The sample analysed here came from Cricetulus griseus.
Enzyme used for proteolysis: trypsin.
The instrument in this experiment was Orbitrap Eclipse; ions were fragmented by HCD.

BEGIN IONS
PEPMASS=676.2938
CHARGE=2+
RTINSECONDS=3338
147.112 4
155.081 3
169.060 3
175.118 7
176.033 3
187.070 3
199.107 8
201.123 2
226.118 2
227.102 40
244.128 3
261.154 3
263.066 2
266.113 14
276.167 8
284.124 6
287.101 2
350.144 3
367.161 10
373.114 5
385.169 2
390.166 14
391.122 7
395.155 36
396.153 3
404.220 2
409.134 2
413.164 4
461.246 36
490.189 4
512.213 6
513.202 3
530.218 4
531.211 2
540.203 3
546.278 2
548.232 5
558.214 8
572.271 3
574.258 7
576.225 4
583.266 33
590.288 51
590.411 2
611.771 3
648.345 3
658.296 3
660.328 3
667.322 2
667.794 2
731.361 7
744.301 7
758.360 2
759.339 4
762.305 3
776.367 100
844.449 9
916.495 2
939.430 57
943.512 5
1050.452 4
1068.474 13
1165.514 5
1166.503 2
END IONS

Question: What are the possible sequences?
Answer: EGPEYWEGQTR - 99%

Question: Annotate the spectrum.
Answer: y1 = 175.118, y2 = 276.167, y3 = 404.220, y4 = 461.246, y5 = 590.288, y6 = 776.367, y7 = 939.430, y8 = 1068.474, y9 = 1165.514, y9(2+) = 583.266, y10(2+) = 611.771, b2 = 187.070, b3 = 284.124, b4 = 413.164, b5 = 576.225, b6 = 762.305, y5-18 = 572.271, y6-18 = 758.360, y6-17 = 759.339, y8-18 = 1050.452, y9-18(2+) = 574.258, b2-18 = 169.060, b3-18 = 266.113, b4-18 = 395.155, b5-18 = 558.214, b6-18 = 744.301, a4 = 385.169, a5 = 548.232, p-17(2+) = 667.794, int. GP = 155.081, int. PE-28 = 199.107, int. PE = 227.102, int. PEY = 390.166

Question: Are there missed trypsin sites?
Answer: No, none.

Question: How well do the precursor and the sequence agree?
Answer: We calculate m/z 676.2993, so the error is -8.1 ppm.

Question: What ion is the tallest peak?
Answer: The peak at m/z 776.367 is y6: the last 6 residues (WEGQTR), charge 1+.